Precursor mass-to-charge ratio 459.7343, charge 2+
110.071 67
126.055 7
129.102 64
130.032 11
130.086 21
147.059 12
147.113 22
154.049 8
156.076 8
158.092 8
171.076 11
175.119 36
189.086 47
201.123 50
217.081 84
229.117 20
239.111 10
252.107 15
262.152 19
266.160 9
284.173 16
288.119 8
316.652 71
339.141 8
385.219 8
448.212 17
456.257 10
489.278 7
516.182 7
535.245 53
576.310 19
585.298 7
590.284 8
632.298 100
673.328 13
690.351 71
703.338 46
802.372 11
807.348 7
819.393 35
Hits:
  VENSNTVR, near certain
Modifications: none | Elemental formula: C36H63N13O15 | Precursor error: -2.8 ppm | Bonds covered: 5 of 7 | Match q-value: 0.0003 | Protein match: Zinc finger MYM-type protein 3 (ZMYM3, Q14202) | Protein positions: 787-794 | Measured neutral mass: 917.454 Da
Ion assignments:
m/z 158.09: y1-NH3
m/z 175.12: y1
m/z 201.12: a2
m/z 229.12: b2
m/z 489.28: y4
m/z 576.31: y5
m/z 673.33: y6-NH3
m/z 690.35: y6
m/z 802.37: y7-NH3
m/z 819.39: y7

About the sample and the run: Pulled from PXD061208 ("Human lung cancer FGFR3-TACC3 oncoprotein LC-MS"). The sample material stems from Homo sapiens. Sample conditions: strain: A549; material: cell lysate immunoprecipitate; genotype: FGFR3 overexpression; extract: anti-FLAG immunoprecipitation. The sample was digested using trypsin. Spectra were recorded on Orbitrap Exploris 480 using HCD fragmentation.